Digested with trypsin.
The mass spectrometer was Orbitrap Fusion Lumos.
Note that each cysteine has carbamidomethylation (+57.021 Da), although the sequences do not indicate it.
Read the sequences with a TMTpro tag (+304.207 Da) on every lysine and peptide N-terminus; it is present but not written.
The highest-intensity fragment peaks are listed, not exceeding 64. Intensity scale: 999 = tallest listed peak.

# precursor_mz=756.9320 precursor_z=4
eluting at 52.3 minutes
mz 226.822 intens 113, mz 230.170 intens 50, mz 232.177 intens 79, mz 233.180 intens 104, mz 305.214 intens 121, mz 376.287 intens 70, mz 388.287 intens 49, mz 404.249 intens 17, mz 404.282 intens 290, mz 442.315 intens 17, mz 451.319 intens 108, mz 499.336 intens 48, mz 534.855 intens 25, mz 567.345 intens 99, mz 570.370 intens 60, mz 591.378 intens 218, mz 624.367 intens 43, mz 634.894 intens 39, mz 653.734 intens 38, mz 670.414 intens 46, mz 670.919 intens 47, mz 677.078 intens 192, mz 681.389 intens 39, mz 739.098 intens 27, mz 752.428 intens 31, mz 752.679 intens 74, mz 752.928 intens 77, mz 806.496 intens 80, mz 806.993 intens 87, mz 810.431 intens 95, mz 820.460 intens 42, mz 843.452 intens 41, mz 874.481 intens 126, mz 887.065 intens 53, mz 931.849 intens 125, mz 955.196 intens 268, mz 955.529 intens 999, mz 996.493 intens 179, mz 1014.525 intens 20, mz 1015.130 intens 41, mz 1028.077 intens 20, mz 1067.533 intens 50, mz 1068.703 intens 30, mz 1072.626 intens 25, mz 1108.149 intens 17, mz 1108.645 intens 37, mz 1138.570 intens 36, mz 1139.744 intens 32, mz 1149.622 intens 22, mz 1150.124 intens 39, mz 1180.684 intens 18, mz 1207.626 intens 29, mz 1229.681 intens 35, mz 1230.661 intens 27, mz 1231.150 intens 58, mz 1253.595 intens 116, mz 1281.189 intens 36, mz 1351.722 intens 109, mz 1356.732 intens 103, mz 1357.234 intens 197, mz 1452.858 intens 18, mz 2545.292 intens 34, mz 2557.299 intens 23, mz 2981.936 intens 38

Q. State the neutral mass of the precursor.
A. 3023.699 Da; that is (m/z − 1.00728) times 4.

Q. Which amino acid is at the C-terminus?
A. Lysine, symbol K.

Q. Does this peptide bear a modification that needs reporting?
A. No, there is none to report.

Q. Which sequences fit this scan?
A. VYGGEADAADKAEAANKK (0.99)

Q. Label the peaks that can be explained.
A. y1 = 451.319; y2++ = 442.315; y3++ = 499.336; y4 = 1068.703; y4++ = 534.855; y5 = 1139.744; y5++ = 570.370; y6++ = 634.894; y7++ = 670.414; y8+++ = 591.378; y11+++ = 677.078; y12++ = 1072.626; y13++ = 1108.149; y13+++ = 739.098; y16++ = 1229.681; y17+++ = 874.481; b1 = 404.282; b2 = 567.345; b3 = 624.367; b4 = 681.389; b5 = 810.431; b7 = 996.493; b8 = 1067.533; b9 = 1138.570; b10 = 1253.595; b11++ = 843.452; b15++ = 1014.525; a1 = 376.287; precursor-H2O++++ = 752.428; precursor-NH3++++ = 752.679; whole tag = 305.214; y7++ isotope = 670.919; precursor-NH3++++ isotope = 752.928; y13++ isotope = 1108.645

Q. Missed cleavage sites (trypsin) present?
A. 2 found, after K11 and K17.

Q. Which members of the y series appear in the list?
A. y1, y2, y3, y4, y5, y6, y7, y8, y11, y12, y13, y16 and y17.

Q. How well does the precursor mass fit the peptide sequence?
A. Error in ppm: -1.5 (calculated m/z 756.9331).